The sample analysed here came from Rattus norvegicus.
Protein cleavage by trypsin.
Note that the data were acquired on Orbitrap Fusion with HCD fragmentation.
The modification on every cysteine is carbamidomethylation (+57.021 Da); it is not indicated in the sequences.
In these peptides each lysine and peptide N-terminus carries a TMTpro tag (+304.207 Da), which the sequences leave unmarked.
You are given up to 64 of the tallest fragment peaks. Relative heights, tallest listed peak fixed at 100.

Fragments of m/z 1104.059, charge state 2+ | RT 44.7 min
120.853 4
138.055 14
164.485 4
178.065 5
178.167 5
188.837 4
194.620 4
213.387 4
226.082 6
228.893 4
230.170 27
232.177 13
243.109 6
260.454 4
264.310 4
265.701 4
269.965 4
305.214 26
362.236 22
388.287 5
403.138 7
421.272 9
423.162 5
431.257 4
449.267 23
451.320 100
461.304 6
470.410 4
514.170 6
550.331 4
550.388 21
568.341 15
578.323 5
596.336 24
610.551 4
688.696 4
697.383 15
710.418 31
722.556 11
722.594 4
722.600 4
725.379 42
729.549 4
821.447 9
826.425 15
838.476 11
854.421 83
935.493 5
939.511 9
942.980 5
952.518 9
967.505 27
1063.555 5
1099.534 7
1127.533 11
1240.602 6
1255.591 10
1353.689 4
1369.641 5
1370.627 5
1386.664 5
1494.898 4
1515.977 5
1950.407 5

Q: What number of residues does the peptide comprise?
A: It contains 13 residues.

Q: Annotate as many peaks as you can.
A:
451.320  y1
550.388  y2
710.418  y3
838.476  y4
952.518  y5
1240.602  y7
1353.689  y8
362.236  b1
449.267  b2
596.336  b3
725.379  b4
854.421  b5
967.505  b6
1127.533  b7
1255.591  b8
1369.641  b9
821.447  y4-NH3
935.493  y5-NH3
1063.555  y6-NH3
431.257  b2-H2O
578.323  b3-H2O
421.272  a2
568.341  a3
697.383  a4
826.425  a5
939.511  a6
1099.534  a7
243.109  internal-QN
403.138  internal-CQN
305.214  tag ion

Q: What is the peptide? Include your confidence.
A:
  GSFEELCQNQCVK: 0.99

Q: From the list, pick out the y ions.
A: y1, y2, y3, y4, y5, y7 and y8.

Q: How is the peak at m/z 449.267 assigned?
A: The peak at m/z 449.267 belongs to b2, i.e. the first 2 residues (GS), charge 1+.